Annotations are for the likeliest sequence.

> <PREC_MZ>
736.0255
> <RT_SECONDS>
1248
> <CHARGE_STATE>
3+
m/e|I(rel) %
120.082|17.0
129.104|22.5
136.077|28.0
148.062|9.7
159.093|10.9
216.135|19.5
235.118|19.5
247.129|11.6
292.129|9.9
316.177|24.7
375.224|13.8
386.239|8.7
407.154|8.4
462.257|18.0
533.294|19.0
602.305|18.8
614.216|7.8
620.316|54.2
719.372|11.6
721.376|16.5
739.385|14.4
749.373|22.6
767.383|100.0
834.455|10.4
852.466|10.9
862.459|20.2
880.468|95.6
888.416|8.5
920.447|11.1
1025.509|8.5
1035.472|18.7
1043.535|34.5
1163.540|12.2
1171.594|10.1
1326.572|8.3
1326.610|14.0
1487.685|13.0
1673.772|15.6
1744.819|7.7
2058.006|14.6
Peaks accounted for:
148.062,y(1) +E
247.129,y(2) +V
375.224,y(3) +K
462.257,y(4) +S
533.294,y(5) +A
719.372,y(6) +W
920.447,y(8) +SN
1035.472,y(9) +D
1163.540,y(10) +Q
1326.610,y(11) +Y
235.118,b(2) +HP
620.316,b(6)
767.383,b(7) +F
880.468,b(8) +L
1043.535,b(9) +Y
1171.594,b(10) +Q
1487.685,b(13) +DSN
1673.772,b(14) +W
1744.819,b(15) +A
316.177,b(3)-18
602.305,b(6)-18
749.373,b(7)-18
862.459,b(8)-18
739.385,a(7)
216.135,internal-SK
292.129,internal-YQ
386.239,internal-ASKV
407.154,internal-YQD
120.082,Imm-F
136.077,Imm-Y
159.093,Imm-W
Matches:
1) HPVTGQFLYQDSNWASKVE, 99%
Calculated mass: 2205.0491 Da
Error: +2.5 ppm
Intensity explained: 87%
Bonds covered: 13 of 18
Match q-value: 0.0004
Taxon: Homo sapiens
Stretches of unproven order: H1-P2, V3-Q6, S12-N13

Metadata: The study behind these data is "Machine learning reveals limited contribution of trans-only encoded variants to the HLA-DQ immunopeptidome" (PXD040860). organism=Homo sapiens. The analysis was done without digesting the sample with a protease. Spectra were acquired on TripleTOF 5600.